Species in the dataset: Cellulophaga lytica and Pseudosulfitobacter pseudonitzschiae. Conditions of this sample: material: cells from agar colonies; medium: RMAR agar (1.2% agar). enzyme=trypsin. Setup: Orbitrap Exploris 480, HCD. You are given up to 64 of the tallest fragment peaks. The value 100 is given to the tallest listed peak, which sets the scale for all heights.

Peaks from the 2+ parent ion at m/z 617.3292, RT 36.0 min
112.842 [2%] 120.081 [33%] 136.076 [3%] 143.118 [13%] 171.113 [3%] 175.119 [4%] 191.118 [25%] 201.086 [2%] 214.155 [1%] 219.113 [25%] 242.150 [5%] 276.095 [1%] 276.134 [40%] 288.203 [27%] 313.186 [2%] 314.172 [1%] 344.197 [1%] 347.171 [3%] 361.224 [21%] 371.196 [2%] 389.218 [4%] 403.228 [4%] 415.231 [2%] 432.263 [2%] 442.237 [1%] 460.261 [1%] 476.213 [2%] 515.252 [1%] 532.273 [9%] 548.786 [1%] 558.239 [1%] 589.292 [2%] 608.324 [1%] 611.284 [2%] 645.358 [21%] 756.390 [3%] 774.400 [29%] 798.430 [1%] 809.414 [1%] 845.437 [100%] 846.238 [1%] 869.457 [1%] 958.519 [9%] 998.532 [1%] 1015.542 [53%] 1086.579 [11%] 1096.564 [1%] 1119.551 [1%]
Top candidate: FAGIAEIEDLR - 99%
Modifications: none
Chemical formula: C55H88N14O18
Calculated monoisotopic mass: 1232.6401 Da
Explained intensity: 94%
Cleavages seen: 10 of 10
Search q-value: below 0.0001
Protein match: DNA-directed RNA polymerase subunit beta' (rpoC, F0RA29)
Location: 965-975
Taxon: Cellulophaga lytica
Ions assigned: 845.437: y7 | 1015.542: y9 | 276.134: b3 | 120.081: imm. F | 774.400: y6 | 288.203: y2 | 191.118: a2 | 219.113: b2 | 645.358: y5 | 361.224: a4 | 143.118: int GI-28 | 1086.579: y10 | 532.273: y4 | 958.519: y8 | 242.150: int AGI | 175.119: y1 | 389.218: b4 | 403.228: y3 | 756.390: y6-18 | 171.113: int GI | 313.186: int AGIA | 201.086: int AE | 432.263: a5 | 589.292: b6 | 460.261: b5 | 608.324: precursor-18^2+ | 314.172: int IAE